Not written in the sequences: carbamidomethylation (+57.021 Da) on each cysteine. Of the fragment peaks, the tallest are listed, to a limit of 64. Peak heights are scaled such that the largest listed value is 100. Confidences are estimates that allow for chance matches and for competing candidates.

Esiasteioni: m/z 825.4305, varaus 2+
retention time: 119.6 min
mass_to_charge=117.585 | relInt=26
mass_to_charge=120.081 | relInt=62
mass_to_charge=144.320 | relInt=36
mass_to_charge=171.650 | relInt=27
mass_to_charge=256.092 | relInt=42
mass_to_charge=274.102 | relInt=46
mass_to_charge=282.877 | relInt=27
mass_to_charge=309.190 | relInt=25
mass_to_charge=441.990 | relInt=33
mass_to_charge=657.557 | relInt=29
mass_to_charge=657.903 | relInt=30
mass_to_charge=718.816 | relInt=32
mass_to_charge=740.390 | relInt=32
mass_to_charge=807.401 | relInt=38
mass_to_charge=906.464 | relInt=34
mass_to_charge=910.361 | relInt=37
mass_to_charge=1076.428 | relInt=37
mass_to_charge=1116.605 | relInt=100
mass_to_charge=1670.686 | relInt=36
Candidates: {"ADSLFPIVSAASICAK": "90%"}
Modifications: only the fixed ones
Precursor mass error: -1.8 ppm
Bonds covered: 4 of 15
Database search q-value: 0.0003
Organism: Sparus aurata
What each peak is: 807.401 -> y8+; 906.464 -> y9+; 1116.605 -> y11+; 274.102 -> b3+; 256.092 -> b3-H2O+; 120.081 -> immonium F

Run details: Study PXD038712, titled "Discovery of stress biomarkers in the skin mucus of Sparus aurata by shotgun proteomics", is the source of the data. The biological material was derived from Sparus aurata. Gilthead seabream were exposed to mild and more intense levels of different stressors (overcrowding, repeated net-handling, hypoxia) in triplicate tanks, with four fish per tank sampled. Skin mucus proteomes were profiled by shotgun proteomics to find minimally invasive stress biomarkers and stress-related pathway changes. The sample: material: skin mucus; treatment: hypoxia. The proteins were cleaved with trypsin. MS instrument: Q Exactive.